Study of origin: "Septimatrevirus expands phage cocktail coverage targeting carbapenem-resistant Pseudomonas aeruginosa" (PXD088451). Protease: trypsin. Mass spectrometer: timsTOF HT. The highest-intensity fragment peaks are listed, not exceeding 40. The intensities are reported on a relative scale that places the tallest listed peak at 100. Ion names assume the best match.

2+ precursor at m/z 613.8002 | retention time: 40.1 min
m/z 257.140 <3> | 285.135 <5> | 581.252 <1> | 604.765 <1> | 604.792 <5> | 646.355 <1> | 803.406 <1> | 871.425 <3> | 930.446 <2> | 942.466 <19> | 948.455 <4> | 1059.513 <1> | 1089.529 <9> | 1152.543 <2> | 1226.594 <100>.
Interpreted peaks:
m/z 646.355: y(6)+
m/z 871.425: y(9)+ +D[Dehydrated]GA
m/z 942.466: y(10)+ +A
m/z 1089.529: y(11)+ +F
m/z 285.135: b(2)+ +HF
m/z 581.252: b(6)+
m/z 257.140: a(2)+
m/z 604.792: p-H2O++
m/z 1226.594: p+
Possible identities:
1. HFAD[Dehydrated]GAATELGR: 35%
Precursor neutral mass: 1225.586 Da